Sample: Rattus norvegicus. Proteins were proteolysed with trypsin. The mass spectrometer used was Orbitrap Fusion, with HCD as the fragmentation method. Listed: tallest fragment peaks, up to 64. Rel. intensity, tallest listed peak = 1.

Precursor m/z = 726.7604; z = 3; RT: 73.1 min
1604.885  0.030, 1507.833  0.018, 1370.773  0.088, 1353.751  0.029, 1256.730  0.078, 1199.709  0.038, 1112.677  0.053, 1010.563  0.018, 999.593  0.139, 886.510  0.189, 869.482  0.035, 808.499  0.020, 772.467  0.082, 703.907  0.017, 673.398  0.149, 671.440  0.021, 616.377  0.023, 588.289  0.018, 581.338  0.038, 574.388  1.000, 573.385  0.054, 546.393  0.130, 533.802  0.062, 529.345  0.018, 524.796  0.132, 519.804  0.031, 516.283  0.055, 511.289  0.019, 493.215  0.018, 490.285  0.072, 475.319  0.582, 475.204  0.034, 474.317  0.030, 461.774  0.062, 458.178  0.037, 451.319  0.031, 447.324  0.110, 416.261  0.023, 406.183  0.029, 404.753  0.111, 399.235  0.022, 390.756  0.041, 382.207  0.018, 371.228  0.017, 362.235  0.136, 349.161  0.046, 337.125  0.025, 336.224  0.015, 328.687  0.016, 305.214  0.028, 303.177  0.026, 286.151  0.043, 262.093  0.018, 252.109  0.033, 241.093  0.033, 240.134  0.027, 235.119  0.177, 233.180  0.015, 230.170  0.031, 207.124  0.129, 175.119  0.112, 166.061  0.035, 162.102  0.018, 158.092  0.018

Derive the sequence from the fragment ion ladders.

The precursor is at m/z 726.7604, its charge is 3+, and its neutral mass is 2177.259 Da.

y series | from C-terminus | start H2O + H+ (19.018):
y1 175.119: +156.101 = R
y2 303.177: +128.058 = Q
y3 416.261: +113.084 = L/I
y4 529.345: +113.084 = L/I
y5 616.377: +87.032 = S
y6 673.398: +57.021 = G
y7 772.467: +99.069 = V
y8 886.510: +114.043 = N
y9 999.593: +113.083 = L/I
y10 1112.677: +113.084 = L/I
y11 1199.709: +87.032 = S
y12 1256.730: +57.021 = G
y13 1370.773: +114.043 = N
y14 1507.833: +137.060 = H
y15 1604.885: +97.052 = P
The last y ion falls 573.38 short of MH+, which corresponds to perhaps L/I + R, after taking off the terminal +304.21 (order unknown)

The b ladder begins at 1.007 (a proton) and is read from the N-terminus:
b1 362.235: +361.228 = G with the terminal +304.21
b2 475.319: +113.084 = L/I
b3 574.388: +99.069 = V
b4 671.440: +97.052 = P
b5 808.499: +137.059 = H

The matched sequence, [TMTpro]-GLVPHNGSLINVGSLLQR, has a theoretical mass of 2177.261 Da. The masses do not tell L from I, so that choice is not read from the ladders.

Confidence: very high
Peaks accounted for: 574.388 is b3, 475.319 is b2, 886.510 is y8, 235.119 is PH internal, 673.398 is y6, 999.593 is y9, 362.235 is b1, 524.796 is b8-H2O(2+), 546.393 is a3, 207.124 is PH-CO internal, 175.119 is y1, 404.753 is b5(2+), 447.324 is a2, 1370.773 is y13, 772.467 is y7, 1256.730 is y12, 490.285 is b7(2+), 533.802 is b8(2+), 461.774 is b6(2+), 1112.677 is y10, 349.161 is PHN internal, 286.151 is y2-NH3, 581.338 is b9-H2O(2+), 1199.709 is y11, 869.482 is y8-NH3, 252.109 is HN internal, 1604.885 is y15, 1353.751 is y13-NH3, 406.183 is PHNG internal, 305.214 is intact tag, 303.177 is y2, 416.261 is y3, 616.377 is y5, 399.235 is y3-NH3, 671.440 is b4, 808.499 is b5, 493.215 is PHNGS internal, 158.092 is y1-NH3, 529.345 is y4, 1507.833 is y14, 371.228 is GSLI internal, 703.907 is b11(2+), 328.687 is y6-NH3(2+)